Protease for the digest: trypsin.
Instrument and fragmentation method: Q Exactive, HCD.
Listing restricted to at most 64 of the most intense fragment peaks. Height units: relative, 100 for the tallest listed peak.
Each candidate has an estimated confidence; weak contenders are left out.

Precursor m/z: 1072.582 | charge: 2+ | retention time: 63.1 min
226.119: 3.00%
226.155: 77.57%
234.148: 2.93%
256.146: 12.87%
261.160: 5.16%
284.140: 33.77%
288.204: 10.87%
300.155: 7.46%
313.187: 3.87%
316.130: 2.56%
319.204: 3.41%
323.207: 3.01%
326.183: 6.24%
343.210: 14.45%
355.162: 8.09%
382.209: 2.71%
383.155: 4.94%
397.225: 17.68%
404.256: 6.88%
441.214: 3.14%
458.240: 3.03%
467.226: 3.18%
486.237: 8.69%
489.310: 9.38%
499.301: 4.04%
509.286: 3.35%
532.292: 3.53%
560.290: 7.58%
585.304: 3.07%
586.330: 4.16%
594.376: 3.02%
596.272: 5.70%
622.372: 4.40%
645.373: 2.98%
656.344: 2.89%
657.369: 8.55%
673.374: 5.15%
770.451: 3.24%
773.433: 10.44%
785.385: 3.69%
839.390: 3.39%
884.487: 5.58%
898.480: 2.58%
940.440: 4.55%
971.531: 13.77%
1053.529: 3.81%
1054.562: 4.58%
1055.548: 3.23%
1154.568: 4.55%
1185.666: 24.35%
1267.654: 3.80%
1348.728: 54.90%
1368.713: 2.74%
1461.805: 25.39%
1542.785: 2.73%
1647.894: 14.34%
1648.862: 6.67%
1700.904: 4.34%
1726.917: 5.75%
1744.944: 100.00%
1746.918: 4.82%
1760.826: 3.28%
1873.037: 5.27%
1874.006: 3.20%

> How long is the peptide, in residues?
20 residues long.

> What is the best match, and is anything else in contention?
SSPKPWIYLTSNLASGVPAR
ID confidence: very high, 99%
Other possibilities: none close

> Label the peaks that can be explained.
226.155 = int. PK | 256.146 = int. PW-28 | 284.140 = int. PW | 313.187 = int. SPK | 323.207 = int. PKP | 326.183 = y3-17 | 343.210 = y3 | 382.209 = b4-18 | 397.225 = int. PWI | 499.301 = y5 | 509.286 = int. PKPW | 560.290 = int. PWIY | 586.330 = y6 | 622.372 = int. PKPWI | 657.369 = y7 | 673.374 = int. PWIYL | 770.451 = y8 | 884.487 = y9 | 971.531 = y10 | 1054.562 = b9-18 | 1055.548 = b9-17 | 1185.666 = y12 | 1348.728 = y13 | 1461.805 = y14 | 1647.894 = y15 | 1726.917 = y16-18 | 1744.944 = y16 | 1873.037 = y17

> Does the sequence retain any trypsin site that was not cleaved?
None present.

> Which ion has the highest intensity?
The signal at m/z 1744.944 is annotated y16: the last 16 residues (PWIYLTSNLASGVPAR), charge 1+.